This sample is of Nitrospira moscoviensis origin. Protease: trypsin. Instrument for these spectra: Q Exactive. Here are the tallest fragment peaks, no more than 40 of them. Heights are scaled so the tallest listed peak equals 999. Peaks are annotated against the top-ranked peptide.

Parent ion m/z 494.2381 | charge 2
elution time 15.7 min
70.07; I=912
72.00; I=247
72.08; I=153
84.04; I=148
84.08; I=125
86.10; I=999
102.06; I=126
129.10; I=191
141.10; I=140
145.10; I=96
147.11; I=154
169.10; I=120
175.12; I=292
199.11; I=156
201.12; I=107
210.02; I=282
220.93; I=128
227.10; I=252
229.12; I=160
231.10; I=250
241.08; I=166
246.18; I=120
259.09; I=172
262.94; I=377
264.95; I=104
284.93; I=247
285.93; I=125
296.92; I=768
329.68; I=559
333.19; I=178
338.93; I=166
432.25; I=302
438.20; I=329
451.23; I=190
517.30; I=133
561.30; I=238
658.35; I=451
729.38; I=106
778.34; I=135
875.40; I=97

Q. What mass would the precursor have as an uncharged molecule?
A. Mass (neutral) 986.462 Da, computed as (m/z − 1.00728) × 2.

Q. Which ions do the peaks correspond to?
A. imm P = 70.07 | imm V = 72.08 | imm E-H2O = 84.04 | a1 = 102.06 | y1 = 175.12 | a2 = 231.10 | b2-H2O = 241.08 | b2 = 259.09 | y6²⁺ = 329.68 | y3 = 333.19 | y4 = 432.25 | y5 = 561.30 | y6 = 658.35 | y7 = 729.38

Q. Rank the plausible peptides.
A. EEAPEVSAR
Match probability: 99%